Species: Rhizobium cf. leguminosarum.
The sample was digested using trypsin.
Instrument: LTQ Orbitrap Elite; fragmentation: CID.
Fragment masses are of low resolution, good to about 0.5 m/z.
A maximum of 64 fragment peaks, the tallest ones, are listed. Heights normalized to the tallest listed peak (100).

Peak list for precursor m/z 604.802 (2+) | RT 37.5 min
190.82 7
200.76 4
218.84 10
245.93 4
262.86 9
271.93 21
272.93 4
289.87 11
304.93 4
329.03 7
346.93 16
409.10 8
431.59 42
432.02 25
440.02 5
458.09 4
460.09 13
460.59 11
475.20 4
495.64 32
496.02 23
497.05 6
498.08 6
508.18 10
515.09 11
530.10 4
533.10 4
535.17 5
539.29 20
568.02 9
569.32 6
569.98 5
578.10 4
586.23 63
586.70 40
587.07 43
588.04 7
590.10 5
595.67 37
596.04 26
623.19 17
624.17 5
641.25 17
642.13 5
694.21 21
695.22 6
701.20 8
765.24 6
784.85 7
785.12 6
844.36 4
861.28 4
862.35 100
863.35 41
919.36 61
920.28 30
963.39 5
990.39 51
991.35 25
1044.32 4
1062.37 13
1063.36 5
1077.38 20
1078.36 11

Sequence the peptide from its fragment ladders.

Since the precursor at m/z 604.802 has charge 2+, its neutral mass is 1207.589 Da.

y-ion ladder, read starting at the C-terminus, from H2O plus a proton (19.018):
y2 245.93: +226.91 = a mass that would fit A + R, or K/Q + V, or L/I + N
y3 409.10: +163.17 = Y
y4 508.18: +99.08 = V
y5 623.19: +115.01 = D
y6 694.21: +71.02 = A
y7 765.24: +71.03 = A
y8 862.35: +97.11 = P
y9 919.36: +57.01 = G
y10 990.39: +71.03 = A
y11 1077.38: +86.99 = S
The last y ion falls 131.22 short of MH+, which corresponds to M

From a start of one proton (1.007), the b ions read from the N-terminal end:
b2 218.84: +217.83 = a mass that would fit A + F, or A + M(+15.99), or M + S
b3 289.87: +71.03 = A
b4 346.93: +57.06 = G
b6 515.09: +168.16 = a mass that would fit A + P
b7 586.23: +71.14 = A
b8 701.20: +114.97 = D
b10 963.39: +262.19 = a mass that would fit D + F, or D + M(+15.99), or M + M, or V + Y
b11 1062.37: +98.98 = V
Last b -> MH+ - H2O (whole peptide): 128.22 = K/Q

With a calculated mass of 1207.591 Da, MSAGPAADVYVK is the matched peptide. Note that the steps do not separate K from Q.

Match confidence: 0.99
Peak annotations: b2 218.84; y2 245.93; b3-H2O 271.93; b3 289.87; b4-H2O 329.03; b4 346.93; y3 409.10; y8++ 431.59; y9++ 460.09; y10++ 495.64; b6-NH3 498.08; y4 508.18; b6 515.09; y11++ 539.29; b7 586.23; precursor-H2O++ 595.67; y5 623.19; y5 M+1 624.17; y6 694.21; y6 M+1 695.22; b8 701.20; y7 765.24; y8-H2O 844.36; y8 862.35; y8 M+1 863.35; y9 919.36; y9 M+1 920.28; b10 963.39; y10 990.39; y10 M+1 991.35; b11-H2O 1044.32; b11 1062.37; b11 M+1 1063.36; y11 1077.38; y11 M+1 1078.36